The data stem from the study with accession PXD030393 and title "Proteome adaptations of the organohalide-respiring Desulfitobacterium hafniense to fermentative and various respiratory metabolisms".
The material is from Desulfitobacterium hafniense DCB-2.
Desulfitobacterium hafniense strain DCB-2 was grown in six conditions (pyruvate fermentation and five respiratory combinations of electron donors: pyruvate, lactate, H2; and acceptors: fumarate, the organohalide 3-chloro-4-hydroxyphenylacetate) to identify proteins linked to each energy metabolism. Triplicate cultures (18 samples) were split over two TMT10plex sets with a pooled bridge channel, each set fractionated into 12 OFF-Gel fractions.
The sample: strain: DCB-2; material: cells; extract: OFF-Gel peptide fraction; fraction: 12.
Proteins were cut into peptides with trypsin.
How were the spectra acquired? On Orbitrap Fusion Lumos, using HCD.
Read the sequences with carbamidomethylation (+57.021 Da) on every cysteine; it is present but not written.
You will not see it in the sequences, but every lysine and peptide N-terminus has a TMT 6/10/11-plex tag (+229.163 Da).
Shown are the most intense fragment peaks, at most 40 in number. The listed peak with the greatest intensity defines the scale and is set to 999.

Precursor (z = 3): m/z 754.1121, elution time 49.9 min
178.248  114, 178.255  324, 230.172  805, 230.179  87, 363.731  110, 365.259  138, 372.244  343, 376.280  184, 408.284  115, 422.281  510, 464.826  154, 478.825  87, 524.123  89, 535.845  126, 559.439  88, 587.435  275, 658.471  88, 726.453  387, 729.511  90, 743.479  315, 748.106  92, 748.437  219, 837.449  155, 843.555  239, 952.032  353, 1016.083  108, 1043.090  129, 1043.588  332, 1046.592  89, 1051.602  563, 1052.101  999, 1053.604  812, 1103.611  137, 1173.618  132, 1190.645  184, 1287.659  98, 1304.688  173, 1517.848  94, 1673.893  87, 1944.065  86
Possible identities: {"KAANINSGSSEPNRK": 0.99}
Precursor error: +10.6 ppm
Explained intensity: 55%
Backbone bonds with an ion: 10 of 14
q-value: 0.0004
Organism: Desulfitobacterium hafniense
Precursor neutral mass: 2259.314 Da
Assigned peaks:
230.172 → tag ion
363.731 → y4-NH3^2+
365.259 → b3^2+
372.244 → y4^2+
376.280 → y1
422.281 → b4^2+
478.825 → b5^2+
535.845 → b6^2+
559.439 → a1
587.435 → b1
658.471 → b2
726.453 → y4-NH3
729.511 → b3
743.479 → y4
748.106 → precursor-H2O^3+
748.437 → precursor-NH3^3+
837.449 → y14^2+
843.555 → b4
1046.592 → y7
1103.611 → y8
1173.618 → y9-NH3
1190.645 → y9
1287.659 → y10-NH3
1304.688 → y10
1517.848 → b11
1673.893 → y14